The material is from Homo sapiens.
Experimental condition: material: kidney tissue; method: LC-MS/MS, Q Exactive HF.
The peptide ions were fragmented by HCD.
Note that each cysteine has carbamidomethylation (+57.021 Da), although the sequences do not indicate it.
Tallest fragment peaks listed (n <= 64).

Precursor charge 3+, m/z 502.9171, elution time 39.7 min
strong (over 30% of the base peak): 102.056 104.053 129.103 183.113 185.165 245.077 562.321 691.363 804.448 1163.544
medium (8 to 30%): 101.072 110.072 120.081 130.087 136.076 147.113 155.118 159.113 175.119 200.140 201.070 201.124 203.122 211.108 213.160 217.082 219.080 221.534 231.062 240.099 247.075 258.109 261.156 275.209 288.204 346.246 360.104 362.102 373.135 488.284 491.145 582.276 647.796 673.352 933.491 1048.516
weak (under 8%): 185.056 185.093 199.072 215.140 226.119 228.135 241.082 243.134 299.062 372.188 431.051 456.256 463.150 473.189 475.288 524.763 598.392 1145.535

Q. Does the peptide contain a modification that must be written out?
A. No.

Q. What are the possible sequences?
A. LVMDDEIESEAKK
Confidence: high, 99%
Also possible: n/a

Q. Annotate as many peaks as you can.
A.
m/z 147.113: y(1)
m/z 275.209: y(2)
m/z 346.246: y(3)
m/z 475.288: y(4)
m/z 562.321: y(5)
m/z 691.363: y(6)
m/z 804.448: y(7)
m/z 933.491: y(8)
m/z 1048.516: y(9)
m/z 524.763: y(9)++
m/z 1163.544: y(10)
m/z 582.276: y(10)++
m/z 647.796: y(11)++
m/z 213.160: b(2)
m/z 129.103: y(1)-H2O
m/z 130.087: y(1)-NH3
m/z 673.352: y(6)-H2O
m/z 1145.535: y(10)-H2O
m/z 185.165: a(2)
m/z 199.072: ES-H2O internal
m/z 200.140: AK internal
m/z 215.140: EI-CO internal
m/z 217.082: ES internal
m/z 219.080: MD-CO internal
m/z 231.062: DD internal
m/z 243.134: EI internal
m/z 245.077: DE internal
m/z 247.075: MD internal
m/z 360.104: DDE internal
m/z 362.102: MDD internal
m/z 473.189: DDEI internal
m/z 491.145: MDDE internal
m/z 102.056: E immonium
m/z 104.053: M immonium

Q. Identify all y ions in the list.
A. y1, y2, y3, y4, y5, y6, y7, y8, y9, y10 and y11.

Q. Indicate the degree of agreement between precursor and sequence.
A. Since the calculated m/z is 502.9167, the error works out to +0.8 ppm.

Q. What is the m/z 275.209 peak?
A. m/z: 275.209 | Ion: y(2) | Description: the last 2 residues (KK), charge 1+

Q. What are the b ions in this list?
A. b2.